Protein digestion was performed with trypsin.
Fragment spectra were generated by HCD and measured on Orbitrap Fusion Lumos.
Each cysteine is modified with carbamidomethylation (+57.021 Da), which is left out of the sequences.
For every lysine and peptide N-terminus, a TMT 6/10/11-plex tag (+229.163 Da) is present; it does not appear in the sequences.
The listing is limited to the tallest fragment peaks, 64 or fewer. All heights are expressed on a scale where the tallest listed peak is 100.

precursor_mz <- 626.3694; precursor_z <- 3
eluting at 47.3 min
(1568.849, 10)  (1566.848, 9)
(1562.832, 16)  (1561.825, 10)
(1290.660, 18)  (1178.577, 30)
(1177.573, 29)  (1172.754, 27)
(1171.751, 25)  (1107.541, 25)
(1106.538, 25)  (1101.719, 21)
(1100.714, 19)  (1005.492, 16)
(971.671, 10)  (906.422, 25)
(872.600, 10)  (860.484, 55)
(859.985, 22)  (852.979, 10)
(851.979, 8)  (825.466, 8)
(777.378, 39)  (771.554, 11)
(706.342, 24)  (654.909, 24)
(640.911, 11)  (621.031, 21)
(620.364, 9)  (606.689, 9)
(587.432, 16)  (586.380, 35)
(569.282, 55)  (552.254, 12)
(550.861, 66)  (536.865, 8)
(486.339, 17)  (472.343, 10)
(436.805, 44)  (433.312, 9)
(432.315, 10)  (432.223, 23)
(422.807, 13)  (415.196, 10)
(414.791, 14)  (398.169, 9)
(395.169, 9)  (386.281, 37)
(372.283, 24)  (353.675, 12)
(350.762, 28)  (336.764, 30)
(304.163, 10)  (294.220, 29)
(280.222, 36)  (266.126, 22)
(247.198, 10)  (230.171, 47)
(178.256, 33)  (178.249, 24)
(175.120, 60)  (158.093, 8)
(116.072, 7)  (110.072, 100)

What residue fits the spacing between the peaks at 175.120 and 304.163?
Gap 129.043: glutamate (E), residue mass 129.043.

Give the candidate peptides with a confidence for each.
KIATVEAHHQER 99%

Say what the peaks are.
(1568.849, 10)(?)  (1566.848, 9)(?)
(1562.832, 16)(?)  (1561.825, 10)(?)
(1290.660, 18)(y11)  (1178.577, 30)(y10 iso1)
(1177.573, 29)(y10)  (1172.754, 27)(b7 iso1)
(1171.751, 25)(b7)  (1107.541, 25)(y9 iso1)
(1106.538, 25)(y9)  (1101.719, 21)(b6 iso1)
(1100.714, 19)(b6)  (1005.492, 16)(y8)
(971.671, 10)(b5)  (906.422, 25)(y7)
(872.600, 10)(b4)  (860.484, 55)(?)
(859.985, 22)(?)  (852.979, 10)(?)
(851.979, 8)(?)  (825.466, 8)(?)
(777.378, 39)(y6)  (771.554, 11)(b3)
(706.342, 24)(y5)  (654.909, 24)(b8++)
(640.911, 11)(?)  (621.031, 21)(?)
(620.364, 9)(parent-H2O+++)  (606.689, 9)(?)
(587.432, 16)(b1)  (586.380, 35)(b7++)
(569.282, 55)(y4)  (552.254, 12)(y4-NH3)
(550.861, 66)(b6++)  (536.865, 8)(?)
(486.339, 17)(b5++)  (472.343, 10)(?)
(436.805, 44)(b4++)  (433.312, 9)(?)
(432.315, 10)(?)  (432.223, 23)(y3)
(422.807, 13)(?)  (415.196, 10)(y3-NH3)
(414.791, 14)(?)  (398.169, 9)(?)
(395.169, 9)(int HQE)  (386.281, 37)(b3++)
(372.283, 24)(?)  (353.675, 12)(y5++)
(350.762, 28)(b2++)  (336.764, 30)(?)
(304.163, 10)(y2)  (294.220, 29)(b1++)
(280.222, 36)(?)  (266.126, 22)(int HQ)
(247.198, 10)(?)  (230.171, 47)(intact tag)
(178.256, 33)(?)  (178.249, 24)(?)
(175.120, 60)(y1)  (158.093, 8)(y1-NH3)
(116.072, 7)(?)  (110.072, 100)(imm. H)

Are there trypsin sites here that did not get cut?
No cut occurred after K1, so the count is 1.